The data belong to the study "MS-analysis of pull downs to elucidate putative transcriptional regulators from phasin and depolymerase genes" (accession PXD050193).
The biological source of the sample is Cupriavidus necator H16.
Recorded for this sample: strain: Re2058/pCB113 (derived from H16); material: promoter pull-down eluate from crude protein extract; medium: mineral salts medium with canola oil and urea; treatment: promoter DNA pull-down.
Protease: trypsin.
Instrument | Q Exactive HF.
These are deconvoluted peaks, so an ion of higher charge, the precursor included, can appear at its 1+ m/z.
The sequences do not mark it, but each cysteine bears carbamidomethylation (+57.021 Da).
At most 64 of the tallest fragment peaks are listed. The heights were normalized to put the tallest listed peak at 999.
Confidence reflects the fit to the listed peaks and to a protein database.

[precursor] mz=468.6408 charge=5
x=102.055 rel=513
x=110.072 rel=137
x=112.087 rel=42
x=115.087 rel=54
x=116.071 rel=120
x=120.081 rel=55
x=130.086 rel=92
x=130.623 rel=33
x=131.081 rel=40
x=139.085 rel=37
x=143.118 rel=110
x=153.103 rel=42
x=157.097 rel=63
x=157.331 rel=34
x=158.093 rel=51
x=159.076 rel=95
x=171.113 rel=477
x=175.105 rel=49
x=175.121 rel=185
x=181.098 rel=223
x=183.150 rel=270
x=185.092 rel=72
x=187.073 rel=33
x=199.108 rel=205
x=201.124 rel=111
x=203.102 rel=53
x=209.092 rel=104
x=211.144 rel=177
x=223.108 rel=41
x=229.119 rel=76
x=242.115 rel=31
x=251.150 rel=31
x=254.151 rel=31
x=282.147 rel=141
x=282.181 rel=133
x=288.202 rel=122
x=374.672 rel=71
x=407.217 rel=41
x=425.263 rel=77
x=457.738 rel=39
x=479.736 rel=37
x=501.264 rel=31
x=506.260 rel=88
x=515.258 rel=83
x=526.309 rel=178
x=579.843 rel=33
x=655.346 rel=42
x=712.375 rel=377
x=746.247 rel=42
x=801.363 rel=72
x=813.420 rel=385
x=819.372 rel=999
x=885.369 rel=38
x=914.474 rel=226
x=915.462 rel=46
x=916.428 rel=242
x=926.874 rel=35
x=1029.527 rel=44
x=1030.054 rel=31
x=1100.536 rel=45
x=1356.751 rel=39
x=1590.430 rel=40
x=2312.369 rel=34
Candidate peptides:
#1 SHDHLSAAPLAVEPTTGETHLR	confident, 99%
Elemental formula: C100H159N31O34; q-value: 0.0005; Residues the ladder does not order: S1-A7, V12-E13
Ions assigned: 175.121 [y1 +R]; 288.202 [y2 +L]; 425.263 [y3 +H]; 526.309 [y4 +T]; 655.346 [y5 +E]; 712.375 [y6 +G]; 813.420 [y7 +T]; 407.217 [y7++]; 914.474 [y8 +T]; 457.738 [y8++]; 506.260 [y9++ +P]; 374.672 [b7++]; 819.372 [b8 +A]; 916.428 [b9 +P]; 515.258 [b10++ +L]; 1100.536 [b11 +A]; 158.093 [y1-NH3]; 801.363 [b8-H2O]; 131.081 [internal-SA-CO]; 143.118 [internal-AV-CO]; 159.076 [internal-SA]; 171.113 [internal-AV]; 181.098 [internal-PT-H2O]; 183.150 [internal-PL-CO]; 185.092 [internal-TT-H2O]; 187.073 [internal-GE]; 199.108 [internal-PT]; 201.124 [internal-LS]; 203.102 [internal-TT]; 211.144 [internal-PL]; 229.119 [internal-VE]; 251.150 [internal-HL]; 282.181 [internal-APL]; 102.055 [imm. E]; 110.072 [imm. H]; 112.087 [imm. R-NH3]